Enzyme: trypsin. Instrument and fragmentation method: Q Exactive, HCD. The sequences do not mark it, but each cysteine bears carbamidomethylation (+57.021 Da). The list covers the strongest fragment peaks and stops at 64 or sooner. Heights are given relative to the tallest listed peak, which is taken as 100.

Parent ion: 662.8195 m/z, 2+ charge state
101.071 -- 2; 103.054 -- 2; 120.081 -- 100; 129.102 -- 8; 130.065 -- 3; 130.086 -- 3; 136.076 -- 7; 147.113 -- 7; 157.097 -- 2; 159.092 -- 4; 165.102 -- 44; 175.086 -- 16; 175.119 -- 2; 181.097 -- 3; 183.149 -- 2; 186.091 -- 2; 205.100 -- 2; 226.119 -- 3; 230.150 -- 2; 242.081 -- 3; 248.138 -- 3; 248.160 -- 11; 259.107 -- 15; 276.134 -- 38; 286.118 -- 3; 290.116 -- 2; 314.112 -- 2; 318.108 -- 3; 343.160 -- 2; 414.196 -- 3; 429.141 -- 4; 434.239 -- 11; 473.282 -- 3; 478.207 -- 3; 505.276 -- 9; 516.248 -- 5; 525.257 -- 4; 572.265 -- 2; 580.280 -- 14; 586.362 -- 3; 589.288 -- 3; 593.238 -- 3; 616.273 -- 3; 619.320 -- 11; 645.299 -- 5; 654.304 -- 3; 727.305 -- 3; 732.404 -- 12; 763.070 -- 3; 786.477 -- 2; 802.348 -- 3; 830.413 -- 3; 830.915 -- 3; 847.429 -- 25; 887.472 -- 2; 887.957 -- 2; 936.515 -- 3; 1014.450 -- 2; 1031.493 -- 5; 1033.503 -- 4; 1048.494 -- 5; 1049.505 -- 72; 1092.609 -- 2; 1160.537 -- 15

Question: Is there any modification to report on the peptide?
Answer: Yes, namely oxidation on W3.

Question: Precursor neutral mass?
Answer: That works out to 1323.624 Da: (m/z − 1.00728) × 2.

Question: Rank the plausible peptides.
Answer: FQW[Oxidation]DLNAWTK (90%)

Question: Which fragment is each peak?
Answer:
120.081  imm(F)
1049.505  y8
276.134  b2
847.429  y7
259.107  b2-NH3
580.280  y9-H2O++
732.404  y6
619.320  y5
434.239  y3
248.160  y2
505.276  y4
129.102  y1-H2O
147.113  y1
516.248  y8-H2O++
1031.493  y8-H2O
525.257  y8++
159.092  imm(W)
130.086  y1-NH3
654.304  p-NH3++
414.196  int DLNA
802.348  b6-H2O
318.108  int W[Oxidation]D
478.207  b3
593.238  b4
248.138  a2
589.288  y9++
290.116  int W[Oxidation]D-CO
101.071  imm(Q)
230.150  y2-H2O
343.160  int DLN

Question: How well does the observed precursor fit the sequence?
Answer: From the calculated m/z, 662.8197, an error of -0.3 ppm follows.

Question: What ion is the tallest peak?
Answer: m/z 120.081 = imm(F); the immonium ion of phenylalanine.

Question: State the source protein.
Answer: Transcription intermediary factor 1-beta (TRIM28, Q13263), residues 391 to 400.